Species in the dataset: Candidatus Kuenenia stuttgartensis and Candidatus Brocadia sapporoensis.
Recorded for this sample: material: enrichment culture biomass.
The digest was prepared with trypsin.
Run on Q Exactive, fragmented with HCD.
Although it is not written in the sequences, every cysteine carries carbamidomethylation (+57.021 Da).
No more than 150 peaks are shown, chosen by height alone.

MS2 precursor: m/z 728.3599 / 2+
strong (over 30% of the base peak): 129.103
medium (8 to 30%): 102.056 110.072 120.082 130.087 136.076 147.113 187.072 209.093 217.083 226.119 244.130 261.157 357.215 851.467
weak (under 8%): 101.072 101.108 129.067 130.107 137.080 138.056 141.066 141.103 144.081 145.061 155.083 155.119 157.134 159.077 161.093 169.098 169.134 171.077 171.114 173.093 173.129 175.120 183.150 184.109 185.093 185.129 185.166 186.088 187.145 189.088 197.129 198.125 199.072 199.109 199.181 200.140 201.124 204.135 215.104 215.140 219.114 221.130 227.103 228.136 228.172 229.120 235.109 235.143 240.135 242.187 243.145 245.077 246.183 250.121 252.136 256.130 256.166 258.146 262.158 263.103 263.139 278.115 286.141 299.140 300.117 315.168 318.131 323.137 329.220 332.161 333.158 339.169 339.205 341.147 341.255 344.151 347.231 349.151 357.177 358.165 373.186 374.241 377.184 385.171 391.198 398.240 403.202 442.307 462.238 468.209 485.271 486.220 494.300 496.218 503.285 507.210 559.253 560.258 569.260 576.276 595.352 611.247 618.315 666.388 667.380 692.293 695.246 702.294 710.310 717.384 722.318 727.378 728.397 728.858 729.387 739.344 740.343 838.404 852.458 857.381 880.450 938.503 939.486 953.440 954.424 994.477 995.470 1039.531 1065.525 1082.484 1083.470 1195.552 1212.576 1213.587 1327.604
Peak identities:
- 147.113: y1
- 261.157: y2
- 374.241: y3
- 503.285: y4
- 618.315: y5
- 717.384: y6
- 880.450: y7
- 1065.525: y9
- 244.130: b2
- 391.198: b3
- 462.238: b4
- 576.276: b5
- 739.344: b6
- 953.440: b8
- 1082.484: b9
- 129.103: y1-H2O
- 130.087: y1-NH3
- 243.145: y2-H2O
- 357.215: y3-NH3
- 485.271: y4-H2O
- 226.119: b2-H2O
- 227.103: b2-NH3
- 373.186: b3-H2O
- 559.253: b5-NH3
- 722.318: b6-NH3
- 101.108: a1
- 333.158: int FAN
- 339.169: int EIN-H2O
- 349.151: int ANY
- 357.177: int EIN
- 358.165: int DEI
- 377.184: int NYV
- 496.218: int FANY
- 507.210: int YVDE
- 102.056: Imm-E
- 120.082: Imm-F
- 136.076: Imm-Y
- 130.107: y1-H2O 13C
- 137.080: Imm-Y 13C
- 262.158: y2 13C
- 560.258: b5-NH3 13C
- 740.343: b6 13C
Best hit: KDFANYVDEINK (very high)
Modifications: none
Calculated monoisotopic mass: 1454.7042 Da
Cleavages seen: 10 of 11
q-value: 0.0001
Neutral mass: 1454.705 Da